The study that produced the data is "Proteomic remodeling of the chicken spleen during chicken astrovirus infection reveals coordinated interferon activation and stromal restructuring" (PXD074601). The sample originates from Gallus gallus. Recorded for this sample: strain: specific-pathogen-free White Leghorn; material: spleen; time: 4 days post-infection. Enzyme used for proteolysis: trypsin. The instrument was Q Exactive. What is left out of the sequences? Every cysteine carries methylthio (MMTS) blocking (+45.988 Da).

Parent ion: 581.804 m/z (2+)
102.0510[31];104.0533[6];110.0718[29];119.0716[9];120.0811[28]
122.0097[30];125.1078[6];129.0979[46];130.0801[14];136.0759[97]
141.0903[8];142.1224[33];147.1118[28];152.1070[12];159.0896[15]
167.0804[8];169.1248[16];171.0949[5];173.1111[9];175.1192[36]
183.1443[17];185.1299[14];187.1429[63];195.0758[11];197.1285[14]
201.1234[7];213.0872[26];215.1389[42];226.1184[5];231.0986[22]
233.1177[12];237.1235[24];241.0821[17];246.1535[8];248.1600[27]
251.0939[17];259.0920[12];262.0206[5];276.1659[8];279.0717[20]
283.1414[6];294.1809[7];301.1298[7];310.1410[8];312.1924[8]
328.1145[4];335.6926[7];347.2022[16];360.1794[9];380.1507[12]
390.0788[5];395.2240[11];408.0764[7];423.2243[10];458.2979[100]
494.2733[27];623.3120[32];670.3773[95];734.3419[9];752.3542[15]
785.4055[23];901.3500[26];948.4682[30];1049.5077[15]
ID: LTYDPDPITK (0.99)
Elemental formula: C53H83N11O18
Theoretical neutral mass: 1161.5918 Da
Matched intensity: 45%
Bond coverage: 7 of 9
Neutral mass: 1161.593 Da
Ion assignments: 458.2979 y4+, 136.0759 immonium Y, 670.3773 y6+, 187.1429 a2+, 215.1389 b2+, 948.4682 y8+, 147.1118 y1+, 248.1600 y2+, 213.0872 int DP, 785.4055 y7+, 1049.5077 y9+, 197.1285 b2-H2O+, 423.2243 int PDPI, 310.1410 int PDP, 312.1924 int PIT, 335.6926 y6++, 294.1809 int PIT-H2O, 328.1145 int DPD